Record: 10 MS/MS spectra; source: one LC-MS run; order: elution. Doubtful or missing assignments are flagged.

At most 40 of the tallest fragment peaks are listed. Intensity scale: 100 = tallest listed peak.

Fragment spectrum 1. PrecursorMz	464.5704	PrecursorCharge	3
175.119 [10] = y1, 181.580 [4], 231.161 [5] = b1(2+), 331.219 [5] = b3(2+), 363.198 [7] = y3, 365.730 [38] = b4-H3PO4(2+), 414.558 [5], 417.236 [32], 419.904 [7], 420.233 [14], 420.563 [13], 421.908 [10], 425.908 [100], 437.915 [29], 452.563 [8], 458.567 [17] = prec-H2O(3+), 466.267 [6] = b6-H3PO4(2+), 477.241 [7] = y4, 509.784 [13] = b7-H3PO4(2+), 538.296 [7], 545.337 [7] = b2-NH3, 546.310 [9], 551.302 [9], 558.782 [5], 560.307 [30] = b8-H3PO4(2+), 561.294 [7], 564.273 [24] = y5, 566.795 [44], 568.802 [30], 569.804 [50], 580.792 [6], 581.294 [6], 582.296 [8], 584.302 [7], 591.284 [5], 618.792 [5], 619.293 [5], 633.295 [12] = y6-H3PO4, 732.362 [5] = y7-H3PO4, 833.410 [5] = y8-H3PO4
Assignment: (tmtpro)-RTVS(ph)SNSTR
Confidence: 99%
Close rivals: none
Monoisotopic mass: 1390.6890 Da | Precursor error: +0.2 ppm

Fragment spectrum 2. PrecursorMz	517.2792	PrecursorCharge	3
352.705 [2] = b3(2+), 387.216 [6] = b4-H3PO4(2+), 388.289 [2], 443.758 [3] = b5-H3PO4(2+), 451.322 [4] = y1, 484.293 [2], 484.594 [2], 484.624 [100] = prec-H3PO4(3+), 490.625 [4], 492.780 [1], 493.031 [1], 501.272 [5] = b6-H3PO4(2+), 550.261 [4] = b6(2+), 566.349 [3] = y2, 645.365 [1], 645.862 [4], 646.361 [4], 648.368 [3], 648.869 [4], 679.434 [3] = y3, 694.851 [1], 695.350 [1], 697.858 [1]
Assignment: (tmtpro)-RNES(ph)LDK(tmtpro)
Confidence: 98%
Close rivals: none
Monoisotopic mass: 1548.8158 Da | Precursor error: -0.0 ppm

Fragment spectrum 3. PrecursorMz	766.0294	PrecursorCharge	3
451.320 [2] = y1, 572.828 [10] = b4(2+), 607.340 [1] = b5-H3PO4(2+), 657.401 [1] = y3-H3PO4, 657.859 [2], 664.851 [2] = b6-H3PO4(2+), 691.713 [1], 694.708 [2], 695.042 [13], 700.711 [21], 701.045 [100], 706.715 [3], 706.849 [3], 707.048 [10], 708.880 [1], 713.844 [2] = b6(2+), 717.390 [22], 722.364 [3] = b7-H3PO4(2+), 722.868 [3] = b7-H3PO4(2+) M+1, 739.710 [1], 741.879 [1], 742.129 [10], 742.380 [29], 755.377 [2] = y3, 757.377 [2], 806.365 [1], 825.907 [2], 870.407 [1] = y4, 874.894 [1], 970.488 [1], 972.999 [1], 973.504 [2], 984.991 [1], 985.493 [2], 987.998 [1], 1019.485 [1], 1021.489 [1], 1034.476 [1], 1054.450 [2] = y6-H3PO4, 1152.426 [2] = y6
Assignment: (tmtpro)-EK(tmtpro)YDS(ph)DDS(ph)HK(tmtpro)
Confidence: 90%
Close rivals: none
Monoisotopic mass: 2295.0643 Da | Precursor error: +0.9 ppm

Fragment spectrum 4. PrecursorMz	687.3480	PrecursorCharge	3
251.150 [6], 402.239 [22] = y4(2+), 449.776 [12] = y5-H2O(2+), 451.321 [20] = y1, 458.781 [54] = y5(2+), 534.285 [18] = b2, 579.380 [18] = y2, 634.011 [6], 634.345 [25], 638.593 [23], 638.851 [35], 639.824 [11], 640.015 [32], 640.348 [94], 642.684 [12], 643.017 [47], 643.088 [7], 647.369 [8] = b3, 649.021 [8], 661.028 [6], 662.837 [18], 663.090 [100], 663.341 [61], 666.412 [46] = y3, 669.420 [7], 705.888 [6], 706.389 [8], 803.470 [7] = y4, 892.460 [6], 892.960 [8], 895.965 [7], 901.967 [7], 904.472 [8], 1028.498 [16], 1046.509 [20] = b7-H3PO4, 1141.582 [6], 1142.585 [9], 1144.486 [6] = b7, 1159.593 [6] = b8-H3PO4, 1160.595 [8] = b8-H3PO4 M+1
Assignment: (tmtpro)-NDITS(ph)NDIHSQK(tmtpro)
Confidence: 50%
Close rivals: (tmtpro)-NDIT(ph)SNDIHSQK(tmtpro), probability 45%
Too few site-determining ions to place the modification firmly.

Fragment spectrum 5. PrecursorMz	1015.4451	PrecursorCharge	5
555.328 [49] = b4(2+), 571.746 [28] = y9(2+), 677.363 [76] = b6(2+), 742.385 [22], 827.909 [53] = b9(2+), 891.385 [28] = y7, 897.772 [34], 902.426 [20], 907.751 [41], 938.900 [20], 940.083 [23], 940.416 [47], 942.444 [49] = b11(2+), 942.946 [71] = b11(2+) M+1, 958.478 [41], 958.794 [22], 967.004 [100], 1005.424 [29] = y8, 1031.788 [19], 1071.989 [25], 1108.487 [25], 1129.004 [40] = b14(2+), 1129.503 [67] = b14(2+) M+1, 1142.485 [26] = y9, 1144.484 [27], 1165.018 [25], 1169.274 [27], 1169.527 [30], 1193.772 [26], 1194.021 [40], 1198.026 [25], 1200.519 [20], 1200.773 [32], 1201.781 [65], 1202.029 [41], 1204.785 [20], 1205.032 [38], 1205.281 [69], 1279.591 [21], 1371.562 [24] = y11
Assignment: (tmtpro)-K(tmtpro)EQDEDEGDNDEEDK(tmtpro)NSNNNY(ph)NLNDHNNNTEEER
Confidence: 75%
Close rivals: (tmtpro)-K(tmtpro)EQDEDEGDNDEEDK(tmtpro)NS(ph)NNNYNLNDHNNNTEEER, probability 15%
Too few site-determining ions to place the modification firmly.

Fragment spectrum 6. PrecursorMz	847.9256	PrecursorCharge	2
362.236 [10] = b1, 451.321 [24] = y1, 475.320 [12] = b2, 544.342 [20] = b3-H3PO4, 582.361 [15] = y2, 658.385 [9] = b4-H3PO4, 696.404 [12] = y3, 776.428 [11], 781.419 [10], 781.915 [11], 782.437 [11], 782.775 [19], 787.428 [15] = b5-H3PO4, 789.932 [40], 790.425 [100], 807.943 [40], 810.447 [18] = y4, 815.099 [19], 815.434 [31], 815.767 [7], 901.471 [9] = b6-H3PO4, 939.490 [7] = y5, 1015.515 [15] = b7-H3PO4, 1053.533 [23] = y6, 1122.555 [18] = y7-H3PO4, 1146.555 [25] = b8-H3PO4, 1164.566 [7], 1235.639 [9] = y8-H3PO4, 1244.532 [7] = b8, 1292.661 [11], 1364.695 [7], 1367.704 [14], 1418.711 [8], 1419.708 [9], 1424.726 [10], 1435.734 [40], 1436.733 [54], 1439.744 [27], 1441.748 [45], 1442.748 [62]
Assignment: (tmtpro)-GIS(ph)NENNMK(tmtpro)
Confidence: 99%
Close rivals: none
Monoisotopic mass: 1693.8356 Da | Precursor error: +0.6 ppm

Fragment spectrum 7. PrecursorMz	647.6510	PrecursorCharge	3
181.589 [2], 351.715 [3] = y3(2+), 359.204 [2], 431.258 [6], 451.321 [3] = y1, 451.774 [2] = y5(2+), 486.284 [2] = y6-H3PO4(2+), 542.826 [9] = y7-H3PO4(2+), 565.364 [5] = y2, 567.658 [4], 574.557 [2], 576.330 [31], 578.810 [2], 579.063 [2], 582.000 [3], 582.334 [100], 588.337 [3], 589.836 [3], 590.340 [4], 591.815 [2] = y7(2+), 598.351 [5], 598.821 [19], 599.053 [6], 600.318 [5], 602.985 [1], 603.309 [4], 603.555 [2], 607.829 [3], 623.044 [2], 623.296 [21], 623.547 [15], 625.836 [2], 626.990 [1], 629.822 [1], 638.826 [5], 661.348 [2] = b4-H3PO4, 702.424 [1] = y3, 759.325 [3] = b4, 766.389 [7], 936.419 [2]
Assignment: (tmtpro)-ATS(ph)DLS(ph)SIHNK(tmtpro)
Confidence: 40%
Close rivals: (tmtpro)-AT(ph)SDLS(ph)SIHNK(tmtpro), probability 35%; (tmtpro)-ATS(ph)DLSS(ph)IHNK(tmtpro), probability 5%; (tmtpro)-AT(ph)SDLSS(ph)IHNK(tmtpro), probability 5%
Too few site-determining ions to place the modification firmly.

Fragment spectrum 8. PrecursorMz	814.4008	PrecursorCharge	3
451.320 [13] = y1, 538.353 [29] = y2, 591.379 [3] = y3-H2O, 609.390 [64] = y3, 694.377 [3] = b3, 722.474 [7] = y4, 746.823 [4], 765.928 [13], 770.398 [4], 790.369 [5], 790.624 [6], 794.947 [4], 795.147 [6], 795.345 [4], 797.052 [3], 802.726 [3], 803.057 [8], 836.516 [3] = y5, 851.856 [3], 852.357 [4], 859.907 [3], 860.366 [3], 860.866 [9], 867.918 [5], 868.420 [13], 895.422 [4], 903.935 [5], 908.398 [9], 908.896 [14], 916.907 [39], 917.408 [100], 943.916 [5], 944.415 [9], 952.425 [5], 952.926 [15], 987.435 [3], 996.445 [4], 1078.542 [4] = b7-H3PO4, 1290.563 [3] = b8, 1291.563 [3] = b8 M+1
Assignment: (tmtpro)-EM(ox)LS(ph)DSLNNSNNIASK(tmtpro)
Confidence: 55%
Close rivals: (tmtpro)-EM(ox)LSDS(ph)LNNSNNIASK(tmtpro), probability 40%
Too few site-determining ions to place the modification firmly.

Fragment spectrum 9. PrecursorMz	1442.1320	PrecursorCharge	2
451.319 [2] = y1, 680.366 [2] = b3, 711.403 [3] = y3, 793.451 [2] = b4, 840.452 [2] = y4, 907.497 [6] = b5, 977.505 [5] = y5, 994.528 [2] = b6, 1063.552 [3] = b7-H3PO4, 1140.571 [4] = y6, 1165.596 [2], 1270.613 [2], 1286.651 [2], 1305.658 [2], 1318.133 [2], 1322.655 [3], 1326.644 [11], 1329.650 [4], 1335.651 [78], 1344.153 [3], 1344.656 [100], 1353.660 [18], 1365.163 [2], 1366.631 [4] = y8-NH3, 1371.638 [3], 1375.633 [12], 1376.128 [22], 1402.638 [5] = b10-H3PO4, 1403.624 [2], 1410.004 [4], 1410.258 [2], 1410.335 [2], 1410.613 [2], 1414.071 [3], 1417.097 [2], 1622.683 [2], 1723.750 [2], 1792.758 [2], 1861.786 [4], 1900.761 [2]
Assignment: (tmtpro)-NFNLNSS(ph)T(ph)GTNEYHEMEK(tmtpro)
Confidence: 40%
Close rivals: (tmtpro)-NFNLNSS(ph)TGT(ph)NEYHEMEK(tmtpro), probability 35%; (tmtpro)-NFNLNSST(ph)GT(ph)NEYHEMEK(tmtpro), probability 10%
Too few site-determining ions to place the modification firmly.

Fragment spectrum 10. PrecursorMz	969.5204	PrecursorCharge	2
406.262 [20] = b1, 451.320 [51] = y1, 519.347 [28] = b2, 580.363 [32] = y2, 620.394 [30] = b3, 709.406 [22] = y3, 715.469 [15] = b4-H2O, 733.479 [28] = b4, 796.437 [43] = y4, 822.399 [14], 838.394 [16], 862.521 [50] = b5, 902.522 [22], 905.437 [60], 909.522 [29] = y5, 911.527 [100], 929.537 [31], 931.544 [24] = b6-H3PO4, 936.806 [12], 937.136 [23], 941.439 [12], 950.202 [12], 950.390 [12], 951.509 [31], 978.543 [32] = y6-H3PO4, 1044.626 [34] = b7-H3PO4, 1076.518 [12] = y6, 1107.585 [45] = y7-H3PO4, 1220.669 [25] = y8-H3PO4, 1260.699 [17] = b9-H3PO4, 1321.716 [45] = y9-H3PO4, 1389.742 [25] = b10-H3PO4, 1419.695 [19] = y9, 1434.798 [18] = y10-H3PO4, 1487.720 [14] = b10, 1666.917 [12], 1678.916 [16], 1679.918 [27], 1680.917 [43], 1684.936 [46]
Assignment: (tmtpro)-TITLES(ph)LSEEK(tmtpro)
Confidence: 99%
Close rivals: none
Monoisotopic mass: 1937.0255 Da | Precursor error: +0.4 ppm

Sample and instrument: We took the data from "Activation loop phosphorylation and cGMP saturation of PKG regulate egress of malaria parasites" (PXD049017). The sample analysed here came from Plasmodium falciparum 3D7. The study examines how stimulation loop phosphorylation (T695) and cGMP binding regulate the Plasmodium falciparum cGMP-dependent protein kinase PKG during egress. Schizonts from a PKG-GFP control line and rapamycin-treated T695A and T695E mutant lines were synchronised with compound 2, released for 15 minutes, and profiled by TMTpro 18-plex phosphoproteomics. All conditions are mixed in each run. The sample: strain: 3D7; material: schizonts; treatment: compound 2 for 2 h then washout for 15 min; extract: phosphopeptides (SMOAC TiO2 and Fe-NTA), high pH reversed-phase fraction; tmt mix: PKG-GFP control, pkg T695A and pkg T695E lines (rapamycin treated), 3 biological x 2 technical replicates; fraction: 4. The digesting enzyme was trypsin. Fragmentation: CID; instrument: Orbitrap Eclipse.